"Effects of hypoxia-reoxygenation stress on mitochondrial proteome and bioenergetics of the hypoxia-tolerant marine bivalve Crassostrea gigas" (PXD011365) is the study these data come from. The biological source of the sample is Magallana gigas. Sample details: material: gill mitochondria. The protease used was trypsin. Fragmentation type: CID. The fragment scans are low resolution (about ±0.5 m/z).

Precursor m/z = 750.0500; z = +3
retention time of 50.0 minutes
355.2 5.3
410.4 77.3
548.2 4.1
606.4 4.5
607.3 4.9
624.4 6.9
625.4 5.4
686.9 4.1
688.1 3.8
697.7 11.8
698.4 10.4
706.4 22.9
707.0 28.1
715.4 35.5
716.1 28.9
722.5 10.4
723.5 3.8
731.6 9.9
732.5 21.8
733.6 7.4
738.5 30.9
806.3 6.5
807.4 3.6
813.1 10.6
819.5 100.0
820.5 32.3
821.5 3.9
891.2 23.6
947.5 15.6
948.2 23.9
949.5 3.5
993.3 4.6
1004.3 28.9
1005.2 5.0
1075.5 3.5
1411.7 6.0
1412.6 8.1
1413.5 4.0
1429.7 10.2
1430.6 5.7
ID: QLIIGVNKMDSTEPPYSEAR
Confidence: probable
Lower-ranked matches: none
Mods: none; Theoretical neutral mass: 2247.1205 Da; Mass error: +3.4 ppm; Matched intensity: 68%; Measured neutral mass: 2247.128 Da
Interpreted peaks: 819.5 [y7], 410.4 [y7++], 715.4 [b13++], 820.5 [y7 M+1], 738.5 [b7], 1004.3 [y18++], 891.2 [y16++], 706.4 [b13-H2O++], 947.5 [y17++], 813.1 [y14++], 722.5 [y6], 1429.7 [b13], 624.4 [b6], 1411.7 [b13-H2O], 1430.6 [b13 M+1], 355.2 [b3], 606.4 [b6-H2O], 723.5 [y6 M+1]